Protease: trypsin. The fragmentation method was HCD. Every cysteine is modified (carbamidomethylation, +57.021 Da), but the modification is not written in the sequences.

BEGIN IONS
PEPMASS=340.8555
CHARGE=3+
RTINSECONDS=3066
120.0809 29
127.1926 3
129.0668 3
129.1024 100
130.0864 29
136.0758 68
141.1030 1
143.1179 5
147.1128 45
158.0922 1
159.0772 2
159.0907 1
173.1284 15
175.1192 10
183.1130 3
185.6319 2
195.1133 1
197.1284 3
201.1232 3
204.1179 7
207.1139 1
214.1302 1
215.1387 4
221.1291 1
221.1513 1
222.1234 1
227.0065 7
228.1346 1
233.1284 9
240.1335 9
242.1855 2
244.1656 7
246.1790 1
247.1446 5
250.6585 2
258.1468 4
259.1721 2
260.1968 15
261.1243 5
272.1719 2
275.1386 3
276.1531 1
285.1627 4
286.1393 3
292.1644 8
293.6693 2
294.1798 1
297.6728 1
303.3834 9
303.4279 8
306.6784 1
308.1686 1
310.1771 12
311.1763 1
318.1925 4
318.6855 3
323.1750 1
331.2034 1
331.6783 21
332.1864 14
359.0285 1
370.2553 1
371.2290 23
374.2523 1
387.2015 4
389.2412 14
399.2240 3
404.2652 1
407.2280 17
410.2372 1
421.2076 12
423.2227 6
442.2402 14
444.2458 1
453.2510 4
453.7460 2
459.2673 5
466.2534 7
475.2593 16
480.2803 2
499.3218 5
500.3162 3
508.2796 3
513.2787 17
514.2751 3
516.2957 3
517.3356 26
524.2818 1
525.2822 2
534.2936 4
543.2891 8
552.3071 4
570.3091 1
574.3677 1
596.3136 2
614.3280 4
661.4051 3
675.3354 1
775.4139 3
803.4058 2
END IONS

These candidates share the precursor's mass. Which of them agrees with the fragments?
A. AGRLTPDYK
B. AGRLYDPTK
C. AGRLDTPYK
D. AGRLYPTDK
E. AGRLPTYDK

Final answer: C, AGRLDTPYK.

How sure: confident, 99%
Peaks accounted for: y1-H2O at 129.1024, imm Y at 136.0758, y1 at 147.1128, y1-NH3 at 130.0864, y3 at 407.2280, b5 at 513.2787, y8²⁺ at 475.2593, int GRLD at 442.2402, y2 at 310.1771, y2-H2O at 292.1644, y8-H2O²⁺ at 466.2534, y3²⁺ at 204.1179, b3 at 285.1627, b6 at 614.3280, y4 at 508.2796, b2 at 129.0668, b6-H2O at 596.3136